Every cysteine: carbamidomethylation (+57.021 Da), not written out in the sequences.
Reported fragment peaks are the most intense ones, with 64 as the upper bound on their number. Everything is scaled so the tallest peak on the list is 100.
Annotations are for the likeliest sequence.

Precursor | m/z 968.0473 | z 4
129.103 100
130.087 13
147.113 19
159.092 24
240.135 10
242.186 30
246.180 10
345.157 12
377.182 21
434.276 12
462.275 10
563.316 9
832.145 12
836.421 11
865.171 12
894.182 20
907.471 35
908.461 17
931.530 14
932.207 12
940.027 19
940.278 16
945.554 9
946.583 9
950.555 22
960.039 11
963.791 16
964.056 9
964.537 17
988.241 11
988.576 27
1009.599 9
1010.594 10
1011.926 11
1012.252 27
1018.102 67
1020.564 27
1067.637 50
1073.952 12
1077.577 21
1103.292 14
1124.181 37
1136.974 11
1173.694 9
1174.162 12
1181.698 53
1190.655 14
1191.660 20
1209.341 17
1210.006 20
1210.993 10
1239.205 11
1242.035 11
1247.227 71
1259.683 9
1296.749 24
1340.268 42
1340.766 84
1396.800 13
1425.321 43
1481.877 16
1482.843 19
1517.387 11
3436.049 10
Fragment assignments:
y1-H2O	129.103
y24++ isotope	1340.766
y22++	1247.227
y18++	1018.102
y21++	1181.698
y19++	1067.637
y26++	1425.321
y24++	1340.268
y20++	1124.181
b8	907.471
b2	242.186
y28+++ isotope	1012.252
y27+++ isotope	988.576
b9	1020.564
y23++	1296.749
imm W	159.092
y26+++	950.555
b10	1077.577
y33+++	1210.006
b11 isotope	1191.660
y1	147.113
y27++	1481.877
parent-NH3++++	963.791
b11	1190.655
y25+++	931.530
y25++	1396.800
y1-NH3	130.087
int(SWA)	345.157
a4	434.276
y29+++	1073.952
y27+++	988.241
y28++	1517.387
y28+++	1011.926
b7	836.421
y2	246.180
b4	462.275
b5	563.316
b12-H2O	1259.683
y18-NH3++	1009.599
Peptide: LKGYTSWAIGLSVMDLVGSILKNLRRVHPVSTMVK
Match confidence: confident, 99%
Modified residues: none
Calculated monoisotopic mass: 3868.1583 Da
Error: +0.5 ppm
Explained intensity: 76%
Observed mass: 3868.160 Da

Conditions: The analysed material came from Homo sapiens. The proteins were cleaved with trypsin. Fragmentation mode: HCD.